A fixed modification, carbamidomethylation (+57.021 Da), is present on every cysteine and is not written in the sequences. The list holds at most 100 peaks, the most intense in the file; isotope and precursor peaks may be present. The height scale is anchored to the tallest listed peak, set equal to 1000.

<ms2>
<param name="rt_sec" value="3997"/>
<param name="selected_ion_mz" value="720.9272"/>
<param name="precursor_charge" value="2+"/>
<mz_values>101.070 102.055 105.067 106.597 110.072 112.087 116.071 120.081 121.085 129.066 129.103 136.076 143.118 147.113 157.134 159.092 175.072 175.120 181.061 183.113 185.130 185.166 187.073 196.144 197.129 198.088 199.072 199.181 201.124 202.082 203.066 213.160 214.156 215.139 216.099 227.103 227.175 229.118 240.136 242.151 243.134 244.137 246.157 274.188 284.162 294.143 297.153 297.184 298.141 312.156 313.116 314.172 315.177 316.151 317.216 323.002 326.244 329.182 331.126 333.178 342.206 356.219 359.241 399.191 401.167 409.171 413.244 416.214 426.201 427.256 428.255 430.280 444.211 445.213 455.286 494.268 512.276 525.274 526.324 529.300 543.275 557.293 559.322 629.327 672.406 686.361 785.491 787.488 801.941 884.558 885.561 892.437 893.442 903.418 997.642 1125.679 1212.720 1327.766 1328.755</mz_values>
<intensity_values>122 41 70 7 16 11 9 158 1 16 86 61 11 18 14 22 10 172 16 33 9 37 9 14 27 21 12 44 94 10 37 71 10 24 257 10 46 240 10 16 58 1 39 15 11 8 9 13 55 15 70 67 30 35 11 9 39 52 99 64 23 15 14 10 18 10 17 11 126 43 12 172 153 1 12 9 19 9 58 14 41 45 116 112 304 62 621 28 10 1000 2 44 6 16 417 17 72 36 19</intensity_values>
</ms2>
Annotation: 101.070 Imm-Q | 102.055 Imm-E | 112.087 Imm-R-NH3 | 157.134 internal-AI-CO | 175.072 internal-DS-CO | 175.120 y1 | 185.130 internal-AI | 185.166 internal-IV-CO | 198.088 internal-SQ-H2O | 199.181 internal-II-CO | 201.124 a2 | 203.066 internal-DS | 213.160 internal-IV | 214.156 internal-QI-CO | 215.139 internal-IE-CO | 216.099 internal-SQ | 227.175 internal-II | 229.118 b2 | 242.151 internal-QI | 243.134 internal-IE | 244.137 internal-IE isotope | 246.157 y2 | 298.141 b3-H2O | 313.116 internal-DSQ-H2O | 314.172 internal-IEA | 315.177 internal-IEA isotope | 316.151 b3 | 326.244 internal-IVI | 329.182 internal-SQI | 331.126 internal-DSQ | 356.219 internal-IIE | 359.241 y3 | 416.214 a4 | 426.201 b4-H2O | 427.256 internal-IIEA | 428.255 internal-SQIV | 430.280 y4 | 444.211 b4 | 445.213 b4 isotope | 455.286 internal-VIIE | 529.300 a5 | 557.293 b5 | 559.322 y5 | 672.406 y6 | 785.491 y7 | 884.558 y8 | 885.561 y8 isotope | 997.642 y9 | 1212.720 y11 | 1327.766 y12
Proposed peptides:
* IDSQIVIIEAIAR (secure)
Modified residues: none | Chemical formula: C64H113N17O20 | Theoretical neutral mass: 1439.8348 Da | Error: +3.5 ppm | Share of listed intensity explained: 79% | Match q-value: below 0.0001 | Neutral mass: 1439.840 Da | Order not shown by the fragments: none

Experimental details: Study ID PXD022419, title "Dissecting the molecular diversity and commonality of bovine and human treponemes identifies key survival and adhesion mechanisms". Experimental condition: material: cell pellet. Proteins were subjected to digestion with trypsin. Acquisition was done on Q Exactive.